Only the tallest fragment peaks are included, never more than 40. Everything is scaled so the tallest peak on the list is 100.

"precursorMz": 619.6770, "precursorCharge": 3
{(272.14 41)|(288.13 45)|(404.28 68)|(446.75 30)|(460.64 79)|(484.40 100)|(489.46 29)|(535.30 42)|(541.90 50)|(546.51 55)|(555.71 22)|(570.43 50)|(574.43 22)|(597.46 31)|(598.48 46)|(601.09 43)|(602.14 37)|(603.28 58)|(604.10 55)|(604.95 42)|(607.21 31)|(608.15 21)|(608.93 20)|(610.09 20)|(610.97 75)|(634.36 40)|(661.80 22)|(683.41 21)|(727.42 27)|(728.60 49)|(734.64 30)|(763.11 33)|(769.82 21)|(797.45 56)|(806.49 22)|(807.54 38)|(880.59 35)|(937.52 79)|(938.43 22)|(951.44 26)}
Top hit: LNRLPAAALGDMVMASVK
Match confidence: 99%
PTMs: none | Molecular formula: C80H141N23O23S2 | Monoisotopic mass: 1856.0012 Da | Precursor mass error: +4.3 ppm | Share of listed intensity explained: 28% | Backbone bonds with an ion: 7 of 17 | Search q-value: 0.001 | Protein: 60S ribosomal protein L23, putative (Tb09.211.2630, Q38DP2) | Location: 48-65 | Protein's organism: Trypanosoma brucei | Observed mass: 1856.009 Da | Stretches of unproven order: L1-A8, D11-M12, S16-K18
Fragment assignments: 404.28 (y4); 535.30 (y5); 634.36 (y6); 880.59 (y8); 937.52 (y9); 807.54 (b8); 489.46 (b10²⁺); 661.80 (b13²⁺); 727.42 (b14²⁺); 763.11 (b15²⁺); 806.49 (b16²⁺ or y16-H2O²⁺); 938.43 (y9 iso1)

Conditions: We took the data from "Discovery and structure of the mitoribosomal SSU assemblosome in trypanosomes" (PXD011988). The sample was obtained from Trypanosoma brucei brucei TREU927. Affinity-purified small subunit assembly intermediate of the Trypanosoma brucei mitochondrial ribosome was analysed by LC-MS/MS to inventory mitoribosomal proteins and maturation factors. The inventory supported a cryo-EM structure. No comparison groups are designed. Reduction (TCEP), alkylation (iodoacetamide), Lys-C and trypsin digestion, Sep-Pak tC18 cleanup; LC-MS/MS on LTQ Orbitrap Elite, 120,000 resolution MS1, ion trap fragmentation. Experimental condition: strain: TREU927; material: affinity-purified mitoribosomal small subunit assembly intermediate. The proteins underwent trypsin digestion. Spectra were acquired on LTQ Orbitrap Elite. Fragments were measured at unit resolution, so match them within 0.5 m/z.